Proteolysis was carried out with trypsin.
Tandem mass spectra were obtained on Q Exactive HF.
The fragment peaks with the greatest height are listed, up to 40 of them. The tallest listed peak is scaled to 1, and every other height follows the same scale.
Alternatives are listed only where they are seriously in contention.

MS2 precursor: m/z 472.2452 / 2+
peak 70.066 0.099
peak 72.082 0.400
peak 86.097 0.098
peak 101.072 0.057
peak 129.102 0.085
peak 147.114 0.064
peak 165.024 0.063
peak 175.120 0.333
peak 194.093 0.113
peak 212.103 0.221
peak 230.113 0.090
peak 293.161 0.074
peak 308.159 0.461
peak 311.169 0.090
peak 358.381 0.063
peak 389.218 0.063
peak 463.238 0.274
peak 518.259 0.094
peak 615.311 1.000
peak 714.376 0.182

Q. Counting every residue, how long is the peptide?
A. Residues: 8.

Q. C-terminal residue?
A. R = arginine.

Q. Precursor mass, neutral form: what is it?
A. By the relation M = (m/z − 1.00728) × 2, M is 942.476 Da.

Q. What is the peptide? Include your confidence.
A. QTVPEVDR, 99%

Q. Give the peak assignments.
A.
  70.066 imm. P
  72.082 imm. V
  101.072 a1
  175.120 y1
  212.103 b2-H2O
  230.113 b2
  308.159 y5++
  311.169 b3-H2O
  389.218 y3
  463.238 prec-H2O++
  518.259 y4
  615.311 y5
  714.376 y6

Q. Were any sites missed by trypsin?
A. Zero.

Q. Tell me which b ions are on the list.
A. b2.

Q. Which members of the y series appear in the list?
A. y1, y3, y4, y5 and y6.